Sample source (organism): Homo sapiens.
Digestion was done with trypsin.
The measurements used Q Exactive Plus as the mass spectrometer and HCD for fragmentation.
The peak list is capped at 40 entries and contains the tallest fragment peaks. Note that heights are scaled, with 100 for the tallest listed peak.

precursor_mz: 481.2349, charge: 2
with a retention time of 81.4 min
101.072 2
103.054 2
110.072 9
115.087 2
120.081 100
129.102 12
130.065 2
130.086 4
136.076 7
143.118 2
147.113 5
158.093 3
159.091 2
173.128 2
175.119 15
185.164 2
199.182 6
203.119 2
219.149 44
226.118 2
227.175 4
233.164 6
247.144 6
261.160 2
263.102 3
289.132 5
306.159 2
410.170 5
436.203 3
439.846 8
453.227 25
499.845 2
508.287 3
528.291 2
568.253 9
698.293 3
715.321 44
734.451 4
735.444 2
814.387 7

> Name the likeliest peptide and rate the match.
FVFDFMR [99%]

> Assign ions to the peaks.
imm F = 120.081, y1-NH3+ = 158.093, y1+ = 175.119, a2+ = 219.149, b2+ = 247.144, internal FD = 263.102, y2-NH3+ = 289.132, y2+ = 306.159, internal FDF = 410.170, y3-NH3+ = 436.203, y3+ = 453.227, y4+ = 568.253, y5-NH3+ = 698.293, y5+ = 715.321, y6+ = 814.387